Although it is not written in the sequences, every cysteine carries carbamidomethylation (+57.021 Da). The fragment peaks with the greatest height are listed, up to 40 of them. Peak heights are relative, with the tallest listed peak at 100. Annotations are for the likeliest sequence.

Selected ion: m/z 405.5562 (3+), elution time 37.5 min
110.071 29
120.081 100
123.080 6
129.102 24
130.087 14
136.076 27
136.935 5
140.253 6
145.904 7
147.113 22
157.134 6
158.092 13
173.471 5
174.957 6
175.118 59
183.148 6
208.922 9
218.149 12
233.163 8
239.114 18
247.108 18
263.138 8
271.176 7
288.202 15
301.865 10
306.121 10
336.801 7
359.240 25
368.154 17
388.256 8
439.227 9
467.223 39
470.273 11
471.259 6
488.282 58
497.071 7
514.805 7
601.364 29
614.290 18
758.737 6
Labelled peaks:
mz,ion
175.118,y1 +R
288.202,y2 +L
359.240,y3 +A
488.282,y4 +E
601.364,y5 +L
239.114,b2 +HT
368.154,b3 +E
467.223,b4 +V
614.290,b5 +F
158.092,y1-NH3
271.176,y2-NH3
470.273,y4-H2O
471.259,y4-NH3
439.227,a4
110.071,imm(H)
120.081,imm(F)
ID: HTEVFLEALR
Estimated confidence: firm
Modified residues: none
Mass error: +1.0 ppm
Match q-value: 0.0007
Measured neutral mass: 1213.647 Da

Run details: Protein cleavage by trypsin. The peptide ions were fragmented by HCD; the mass spectrometer was Q Exactive.